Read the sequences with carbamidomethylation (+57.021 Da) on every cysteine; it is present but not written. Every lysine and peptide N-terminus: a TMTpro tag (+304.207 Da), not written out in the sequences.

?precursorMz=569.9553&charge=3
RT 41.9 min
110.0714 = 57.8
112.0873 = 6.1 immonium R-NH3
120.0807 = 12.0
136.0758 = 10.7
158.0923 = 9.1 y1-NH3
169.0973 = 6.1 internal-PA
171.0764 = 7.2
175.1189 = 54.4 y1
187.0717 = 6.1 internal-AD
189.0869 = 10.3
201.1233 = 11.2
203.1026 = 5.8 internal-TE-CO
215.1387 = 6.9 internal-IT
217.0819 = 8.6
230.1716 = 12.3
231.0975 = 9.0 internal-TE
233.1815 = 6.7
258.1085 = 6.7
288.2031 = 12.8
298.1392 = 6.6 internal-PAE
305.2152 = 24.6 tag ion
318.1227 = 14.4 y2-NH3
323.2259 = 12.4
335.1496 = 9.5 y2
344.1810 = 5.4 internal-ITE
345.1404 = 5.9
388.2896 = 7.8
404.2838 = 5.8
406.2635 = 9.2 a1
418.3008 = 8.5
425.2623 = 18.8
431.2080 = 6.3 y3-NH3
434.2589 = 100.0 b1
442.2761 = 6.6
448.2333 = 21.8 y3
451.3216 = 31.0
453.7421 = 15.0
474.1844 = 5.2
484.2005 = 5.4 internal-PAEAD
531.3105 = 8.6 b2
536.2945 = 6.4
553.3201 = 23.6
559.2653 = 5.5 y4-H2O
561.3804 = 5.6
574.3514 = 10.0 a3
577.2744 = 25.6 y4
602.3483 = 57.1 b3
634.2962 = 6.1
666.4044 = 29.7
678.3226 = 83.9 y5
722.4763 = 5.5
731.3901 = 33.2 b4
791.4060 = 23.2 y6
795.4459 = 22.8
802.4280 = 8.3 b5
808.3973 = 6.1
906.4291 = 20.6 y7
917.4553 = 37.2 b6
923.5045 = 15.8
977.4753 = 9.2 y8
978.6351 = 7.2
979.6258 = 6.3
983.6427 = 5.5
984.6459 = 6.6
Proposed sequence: EPAEADITELCR
P(correct): 99%
PTMs: only the fixed ones
Formula: C65[13C]7H119N17[15N]2O26S
Calculated mass: 1706.8470 Da
Error: -1.7 ppm
From protein: Biogenesis of lysosome-related organelles complex 1 subunit 2 (BLOC1S2, Q6QNY1)
Protein positions: 31-42
Observed mass: 1706.844 Da

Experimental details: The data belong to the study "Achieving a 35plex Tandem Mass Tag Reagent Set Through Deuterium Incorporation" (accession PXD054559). The biological material was derived from Homo sapiens. Experimental condition: material: cells. The peptides come from proteins digested with trypsin. The data were collected using HCD fragmentation.